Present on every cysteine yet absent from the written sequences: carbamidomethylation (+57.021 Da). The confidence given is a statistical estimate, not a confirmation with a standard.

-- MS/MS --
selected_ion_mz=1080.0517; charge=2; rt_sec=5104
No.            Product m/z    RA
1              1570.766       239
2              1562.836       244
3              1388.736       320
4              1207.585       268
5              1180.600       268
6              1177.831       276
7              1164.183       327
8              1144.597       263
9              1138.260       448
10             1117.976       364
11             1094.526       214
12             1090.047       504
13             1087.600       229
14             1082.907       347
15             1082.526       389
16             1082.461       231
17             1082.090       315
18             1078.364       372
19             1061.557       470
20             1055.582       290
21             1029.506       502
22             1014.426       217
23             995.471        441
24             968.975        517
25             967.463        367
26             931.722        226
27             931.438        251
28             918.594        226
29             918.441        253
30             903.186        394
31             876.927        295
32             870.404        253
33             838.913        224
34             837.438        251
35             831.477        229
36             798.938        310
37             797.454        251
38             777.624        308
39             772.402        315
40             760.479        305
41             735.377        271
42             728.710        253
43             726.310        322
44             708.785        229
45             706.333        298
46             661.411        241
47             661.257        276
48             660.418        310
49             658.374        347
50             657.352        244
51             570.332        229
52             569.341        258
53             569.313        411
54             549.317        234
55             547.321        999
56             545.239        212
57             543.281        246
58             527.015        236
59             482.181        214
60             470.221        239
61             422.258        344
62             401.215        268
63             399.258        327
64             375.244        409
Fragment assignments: 547.321: y5, 660.418: y6, 1144.597: y10, 1388.736: y12
Top hit: IIVGADSDPFSSFYLPGFVK
Assignment confidence: about even, 60%
Observed mass: 2158.089 Da

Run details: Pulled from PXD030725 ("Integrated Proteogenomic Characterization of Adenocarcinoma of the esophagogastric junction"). Sampled organism(s): Homo sapiens. Digested with trypsin. The mass spectrometer was autoflex.